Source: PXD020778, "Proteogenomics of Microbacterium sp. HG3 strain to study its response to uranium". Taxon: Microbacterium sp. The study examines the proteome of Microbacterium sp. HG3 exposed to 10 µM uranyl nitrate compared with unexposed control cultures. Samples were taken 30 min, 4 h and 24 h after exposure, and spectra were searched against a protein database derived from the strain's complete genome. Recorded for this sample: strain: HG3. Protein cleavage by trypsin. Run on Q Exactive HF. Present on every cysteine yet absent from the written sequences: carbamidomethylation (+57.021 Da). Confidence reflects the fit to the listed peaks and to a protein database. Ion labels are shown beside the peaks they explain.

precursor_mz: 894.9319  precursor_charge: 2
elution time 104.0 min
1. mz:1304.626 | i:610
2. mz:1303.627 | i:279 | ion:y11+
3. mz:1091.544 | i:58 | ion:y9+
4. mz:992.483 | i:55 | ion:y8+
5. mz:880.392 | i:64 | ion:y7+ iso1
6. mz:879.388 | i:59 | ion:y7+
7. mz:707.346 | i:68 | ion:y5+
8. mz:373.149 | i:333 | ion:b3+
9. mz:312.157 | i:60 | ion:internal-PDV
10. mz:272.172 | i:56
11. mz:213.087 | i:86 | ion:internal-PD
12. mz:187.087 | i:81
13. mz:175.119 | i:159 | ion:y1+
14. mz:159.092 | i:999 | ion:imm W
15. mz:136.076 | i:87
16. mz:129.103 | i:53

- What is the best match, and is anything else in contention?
  1. ADWIPDVLGDEFQQR [99%]

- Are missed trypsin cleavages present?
  No site was missed.

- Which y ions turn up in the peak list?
  y1, y5, y7, y8, y9 and y11.

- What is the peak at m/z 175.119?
  Peak m/z 175.119 -> y1+: the last residue (R), charge 1+.

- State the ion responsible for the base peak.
  The ion observed at m/z 159.092 is imm W. It represents the immonium ion of tryptophan.